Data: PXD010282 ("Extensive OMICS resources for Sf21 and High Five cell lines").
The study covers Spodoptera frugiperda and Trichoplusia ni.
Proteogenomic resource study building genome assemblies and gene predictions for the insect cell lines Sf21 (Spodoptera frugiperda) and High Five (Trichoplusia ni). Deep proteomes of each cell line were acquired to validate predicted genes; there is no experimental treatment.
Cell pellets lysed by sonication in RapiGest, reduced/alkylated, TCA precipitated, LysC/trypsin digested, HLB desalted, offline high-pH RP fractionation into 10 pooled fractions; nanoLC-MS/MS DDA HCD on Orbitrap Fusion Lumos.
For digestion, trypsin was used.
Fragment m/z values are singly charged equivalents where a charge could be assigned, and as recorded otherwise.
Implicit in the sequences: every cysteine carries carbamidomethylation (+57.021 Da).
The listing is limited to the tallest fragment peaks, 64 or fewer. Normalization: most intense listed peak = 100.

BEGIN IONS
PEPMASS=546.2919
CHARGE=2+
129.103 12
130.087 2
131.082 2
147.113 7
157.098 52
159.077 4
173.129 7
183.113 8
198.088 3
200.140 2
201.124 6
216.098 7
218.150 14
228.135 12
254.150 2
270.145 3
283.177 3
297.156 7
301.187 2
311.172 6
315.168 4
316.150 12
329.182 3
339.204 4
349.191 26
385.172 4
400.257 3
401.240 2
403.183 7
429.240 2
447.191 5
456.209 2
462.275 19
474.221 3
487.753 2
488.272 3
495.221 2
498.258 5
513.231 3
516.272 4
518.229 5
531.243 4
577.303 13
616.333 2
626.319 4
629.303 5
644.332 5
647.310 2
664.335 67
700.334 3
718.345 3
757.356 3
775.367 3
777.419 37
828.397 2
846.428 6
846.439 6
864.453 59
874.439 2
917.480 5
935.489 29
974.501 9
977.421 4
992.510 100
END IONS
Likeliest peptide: VGASLSDIMAK
Certainty: 99%
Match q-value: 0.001
Stretches of unproven order: none
Peak assignments: y1 at 147.11, y2 at 218.15, y3 at 349.19, y4 at 462.28, y5 at 577.30, y6 at 664.34, y7 at 777.42, y8 at 864.45, y9 at 935.49, y10 at 992.51, b2 at 157.10, b3 at 228.14, b4 at 315.17, b9 at 874.44, y1-17 at 130.09, y2-17 at 201.12, y6-17 at 647.31, y8-18 at 846.44, y9-18 at 917.48, y10-18 at 974.50, y10-18^2 at 487.75, b4-18 at 297.16, a2 at 129.10, a3 at 200.14, internal AS-28 at 131.08, internal AS at 159.08, internal GAS-18 at 198.09, internal GAS at 216.10, internal LSD at 316.15, internal GASL at 329.18, internal SLSD at 403.18, internal SDIM at 447.19